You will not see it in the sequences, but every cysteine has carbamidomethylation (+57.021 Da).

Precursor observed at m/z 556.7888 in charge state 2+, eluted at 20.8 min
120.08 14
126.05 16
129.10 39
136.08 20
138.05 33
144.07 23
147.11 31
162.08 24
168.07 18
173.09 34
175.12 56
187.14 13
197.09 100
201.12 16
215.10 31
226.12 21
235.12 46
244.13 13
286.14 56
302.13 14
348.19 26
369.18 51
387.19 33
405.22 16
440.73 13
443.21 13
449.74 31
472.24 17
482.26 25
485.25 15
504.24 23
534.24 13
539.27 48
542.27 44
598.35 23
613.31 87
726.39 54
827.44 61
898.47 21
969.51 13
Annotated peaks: 147.11 [y1 +K], 348.19 [y3 +SN], 542.27 [y5 +GH], 613.31 [y6 +A], 726.39 [y7 +I], 827.44 [y8 +T], 898.47 [y9 +A], 449.74 [y9++], 969.51 [y10 +A], 144.07 [b1 +(+42.01)-T], 215.10 [b2 +A], 286.14 [b3 +A], 387.19 [b4 +T], 129.10 [y1-H2O], 244.13 [y2-NH3], 405.22 [y8-H2O++], 440.73 [y9-H2O++], 197.09 [b2-H2O], 369.18 [b4-H2O], 482.26 [b5-H2O], 173.09 [int. AT]
Best candidate: (+42.01)-TAATIAGHSNK (99%)
Modified residues: acetylation on the N-terminus | Chemical formula: C46H77N15O17 | Calculated mass: 1111.5622 Da | Error: +0.8 ppm | Intensity explained: 64% | Residues whose order the peaks leave open: G7-H8, S9-N10

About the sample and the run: Sample conditions: organism: human gut microbiota; material: fecal microbes (stool). The proteins underwent trypsin digestion. The spectra come from Orbitrap Fusion, and fragmentation was by HCD.